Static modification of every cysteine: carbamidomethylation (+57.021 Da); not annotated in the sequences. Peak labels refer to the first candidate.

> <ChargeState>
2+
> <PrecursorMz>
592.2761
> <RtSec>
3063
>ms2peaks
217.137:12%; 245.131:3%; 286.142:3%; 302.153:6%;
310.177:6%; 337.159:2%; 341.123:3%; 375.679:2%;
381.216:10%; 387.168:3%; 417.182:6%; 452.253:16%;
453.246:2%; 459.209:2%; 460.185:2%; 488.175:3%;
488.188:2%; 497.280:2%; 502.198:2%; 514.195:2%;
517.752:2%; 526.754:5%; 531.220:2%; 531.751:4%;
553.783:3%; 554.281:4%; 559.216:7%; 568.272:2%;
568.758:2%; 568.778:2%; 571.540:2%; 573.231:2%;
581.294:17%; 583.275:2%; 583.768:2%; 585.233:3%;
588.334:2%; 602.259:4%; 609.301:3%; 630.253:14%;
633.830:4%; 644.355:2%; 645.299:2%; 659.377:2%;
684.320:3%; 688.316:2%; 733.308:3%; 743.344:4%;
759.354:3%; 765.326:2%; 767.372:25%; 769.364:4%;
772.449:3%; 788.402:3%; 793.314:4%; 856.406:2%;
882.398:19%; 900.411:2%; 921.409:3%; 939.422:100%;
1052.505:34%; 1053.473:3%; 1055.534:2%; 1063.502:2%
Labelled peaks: [(217.137, "a(2)"), (245.131, "b(2)"), (286.142, "LGN[+0.9840] internal"), (302.153, "b(3)"), (310.177, "y(2)"), (375.679, "y(6)-NH3++"), (381.216, "y(3)"), (387.168, "WEA internal"), (417.182, "b(4)"), (452.253, "y(4)"), (488.175, "GN[+0.9840]WE internal"), (517.752, "y(9)-H2O++"), (526.754, "y(9)++"), (581.294, "y(5)"), (583.275, "precursor-H2O++"), (583.768, "precursor-NH3++"), (767.372, "y(6)"), (882.398, "y(7)"), (921.409, "y(8)-H2O"), (939.422, "y(8)"), (1052.505, "y(9)")]
Possible peptides: {"MLGN[+0.9840]WEAAYK": "almost certain"}
Modifications: deamidation on N4
Formula: C54H78N12O16S
Share of listed intensity explained: 69%
Backbone bonds with an ion: 8 of 9
Order taken from the database: Y9-K10

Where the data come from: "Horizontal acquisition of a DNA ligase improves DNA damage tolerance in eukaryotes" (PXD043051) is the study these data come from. Material from Adineta vaga was analysed. Experimental condition: material: whole animal soluble protein extract. The protease used was trypsin. Mass spectrometer used: timsTOF Pro.